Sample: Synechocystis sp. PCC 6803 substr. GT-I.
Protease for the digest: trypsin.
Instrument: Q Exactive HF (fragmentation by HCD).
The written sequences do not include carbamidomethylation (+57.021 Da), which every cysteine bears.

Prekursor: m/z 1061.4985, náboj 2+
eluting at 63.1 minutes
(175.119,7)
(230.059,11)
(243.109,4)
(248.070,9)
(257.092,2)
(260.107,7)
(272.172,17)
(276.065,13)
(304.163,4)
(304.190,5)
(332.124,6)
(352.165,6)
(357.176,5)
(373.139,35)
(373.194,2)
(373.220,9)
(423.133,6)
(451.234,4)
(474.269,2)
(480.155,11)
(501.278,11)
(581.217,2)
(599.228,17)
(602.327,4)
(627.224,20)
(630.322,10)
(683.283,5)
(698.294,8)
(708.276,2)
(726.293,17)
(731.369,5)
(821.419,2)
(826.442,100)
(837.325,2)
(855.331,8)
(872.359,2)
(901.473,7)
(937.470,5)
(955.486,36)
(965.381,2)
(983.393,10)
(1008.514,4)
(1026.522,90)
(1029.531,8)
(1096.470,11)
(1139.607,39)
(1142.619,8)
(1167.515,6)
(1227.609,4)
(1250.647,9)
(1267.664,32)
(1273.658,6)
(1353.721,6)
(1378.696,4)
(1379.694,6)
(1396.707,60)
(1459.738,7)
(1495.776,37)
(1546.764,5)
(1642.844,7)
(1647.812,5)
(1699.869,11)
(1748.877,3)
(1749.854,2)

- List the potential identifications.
  N[Deamidated]CFGFVEQIAEPVEQTPR
Posterior probability: 0.99
Also possible: none close

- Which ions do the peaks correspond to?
  175.119 y1 +R, 272.172 y2 +P, 373.220 y3 +T, 501.278 y4 +Q, 630.322 y5 +E, 826.442 y7 +PV, 955.486 y8 +E, 1026.522 y9 +A, 1139.607 y10 +I, 1267.664 y11 +Q, 1396.707 y12 +E, 1495.776 y13 +V, 1642.844 y14 +F, 1699.869 y15 +G, 276.065 b2 +N[Deamidated]C, 423.133 b3 +F, 480.155 b4 +G, 627.224 b5 +F, 726.293 b6 +V, 855.331 b7 +E, 983.393 b8 +Q, 1096.470 b9 +I, 1167.515 b10 +A, 937.470 y8-H2O, 1008.514 y9-H2O, 1250.647 y11-NH3, 1378.696 y12-H2O, 708.276 b6-H2O, 837.325 b7-H2O, 965.381 b8-H2O, 248.070 a2, 599.228 a5, 698.294 a6, 304.163 int(GFV), 352.165 int(FGF), 357.176 int(VEQ), 451.234 int(FGFV), 1379.694 y12-H2O 13C

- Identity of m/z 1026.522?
  That peak, m/z 1026.522, is y9: the last 9 residues (AEPVEQTPR), charge 1+.